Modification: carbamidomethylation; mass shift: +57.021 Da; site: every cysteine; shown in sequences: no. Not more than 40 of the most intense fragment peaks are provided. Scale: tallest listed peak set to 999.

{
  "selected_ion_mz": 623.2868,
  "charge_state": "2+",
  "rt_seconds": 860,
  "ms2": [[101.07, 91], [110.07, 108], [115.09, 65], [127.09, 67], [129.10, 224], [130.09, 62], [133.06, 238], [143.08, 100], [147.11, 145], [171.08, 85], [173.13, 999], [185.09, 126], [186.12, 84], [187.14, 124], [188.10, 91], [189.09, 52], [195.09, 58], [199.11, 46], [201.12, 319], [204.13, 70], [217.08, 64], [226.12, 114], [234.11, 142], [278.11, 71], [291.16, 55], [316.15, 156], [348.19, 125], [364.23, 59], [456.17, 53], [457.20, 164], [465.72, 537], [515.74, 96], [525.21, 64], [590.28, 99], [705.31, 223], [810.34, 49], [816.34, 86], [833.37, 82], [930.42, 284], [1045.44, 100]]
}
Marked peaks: immonium Q at 101.07 | y1-H2O+ at 129.10 | y1-NH3+ at 130.09 | y1+ at 147.11 | a2+ at 173.13 | y2-H2O+ at 186.12 | b2+ at 201.12 | y2+ at 204.13 | int PQ at 226.12 | y3+ at 291.16 | b3+ at 316.15 | y4+ at 348.19 | int DPQD at 456.17 | y9-NH3++ at 457.20 | y9++ at 465.72 | y6+ at 590.28 | y7+ at 705.31 | y8-NH3+ at 816.34 | y8+ at 833.37 | y9+ at 930.42 | y10+ at 1045.44
What it could be:
1. SLDPQDNQGSGK: 99%
Theoretical neutral mass: 1244.5633 Da | Mass error: -3.4 ppm | Bond coverage: 9 of 11 | Observed mass: 1244.559 Da

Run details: The peptides come from proteins digested with trypsin. The fragmentation method was HCD, and the measurements were made on Q Exactive.